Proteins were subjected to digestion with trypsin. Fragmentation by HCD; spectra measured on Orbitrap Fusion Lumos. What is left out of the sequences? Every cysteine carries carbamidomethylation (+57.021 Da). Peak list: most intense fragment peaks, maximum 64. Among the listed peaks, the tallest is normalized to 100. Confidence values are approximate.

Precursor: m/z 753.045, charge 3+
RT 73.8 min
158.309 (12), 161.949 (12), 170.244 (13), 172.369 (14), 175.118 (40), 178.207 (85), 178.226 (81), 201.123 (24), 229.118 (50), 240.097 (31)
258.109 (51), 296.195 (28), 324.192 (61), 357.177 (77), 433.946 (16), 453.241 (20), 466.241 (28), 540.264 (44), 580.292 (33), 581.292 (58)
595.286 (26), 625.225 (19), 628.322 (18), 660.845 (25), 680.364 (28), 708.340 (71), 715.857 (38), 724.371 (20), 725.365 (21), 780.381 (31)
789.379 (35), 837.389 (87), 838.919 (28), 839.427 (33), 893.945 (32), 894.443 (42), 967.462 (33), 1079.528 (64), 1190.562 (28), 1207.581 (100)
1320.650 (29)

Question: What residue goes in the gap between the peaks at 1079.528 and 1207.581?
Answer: Spacing 128.053 -> glutamine (Q), residue mass 128.059.

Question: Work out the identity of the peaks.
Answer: y1 175.118 | int VE-CO 201.123 | int VE 229.118 | int EQ-H2O 240.097 | int EQ 258.109 | a3 296.195 | b3 324.192 | int VEQ 357.177 | b4 453.241 | y3 466.241 | y7²⁺ 540.264 | y4 580.292 | b5 581.292 | y8-H2O²⁺ 595.286 | y9²⁺ 660.845 | b6 680.364 | y5 708.340 | y10-H2O²⁺ 715.857 | y11-H2O²⁺ 780.381 | y11²⁺ 789.379 | y6 837.389 | y12²⁺ 838.919 | b13²⁺ 839.427 | y13-H2O²⁺ 893.945 | y13-NH3²⁺ 894.443 | y14²⁺ 967.462 | y7 1079.528 | y8-NH3 1190.562 | y8 1207.581 | y9 1320.650

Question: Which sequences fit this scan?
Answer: (-17.03)-QLVEQVEQIQK(+114.04)EQNYQR (prob. 0.99)

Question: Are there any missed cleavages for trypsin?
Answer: It has none.

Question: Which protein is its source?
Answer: Transmembrane emp24 domain-containing protein 9 (TMED9, Q9BVK6), residues 170 to 186.

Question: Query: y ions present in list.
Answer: y1, y3, y4, y5, y6, y7, y8, y9, y11, y12 and y14.